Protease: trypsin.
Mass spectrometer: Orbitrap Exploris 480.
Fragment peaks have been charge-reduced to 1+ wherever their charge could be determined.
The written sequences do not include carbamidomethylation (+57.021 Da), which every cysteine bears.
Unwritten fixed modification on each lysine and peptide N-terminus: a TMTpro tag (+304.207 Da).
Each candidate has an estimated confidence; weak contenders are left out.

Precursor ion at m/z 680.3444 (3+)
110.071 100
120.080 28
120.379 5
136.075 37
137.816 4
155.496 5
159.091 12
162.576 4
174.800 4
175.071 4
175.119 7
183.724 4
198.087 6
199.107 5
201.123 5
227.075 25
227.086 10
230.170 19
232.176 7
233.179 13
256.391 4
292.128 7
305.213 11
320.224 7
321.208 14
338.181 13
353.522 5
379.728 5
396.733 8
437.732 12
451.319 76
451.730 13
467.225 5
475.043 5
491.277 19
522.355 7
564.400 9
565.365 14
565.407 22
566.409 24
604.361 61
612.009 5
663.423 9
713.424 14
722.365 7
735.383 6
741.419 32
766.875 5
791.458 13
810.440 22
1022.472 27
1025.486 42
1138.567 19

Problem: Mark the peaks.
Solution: imm H 110.07, b3 604.36, y9 1025.49, imm Y 136.08, b4 741.42, b2 491.28, y10 1138.57, a4 713.42, y2 338.18, whole tag 305.21, y1 175.12, y3 467.23

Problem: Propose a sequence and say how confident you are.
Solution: {"GELHCIGATTLDEYR": "99%"}

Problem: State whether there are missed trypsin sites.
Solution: It has none.

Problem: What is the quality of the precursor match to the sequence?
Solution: The m/z should be 680.3444 in theory, so the error is 0.0 ppm.

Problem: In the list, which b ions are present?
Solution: b2, b3 and b4.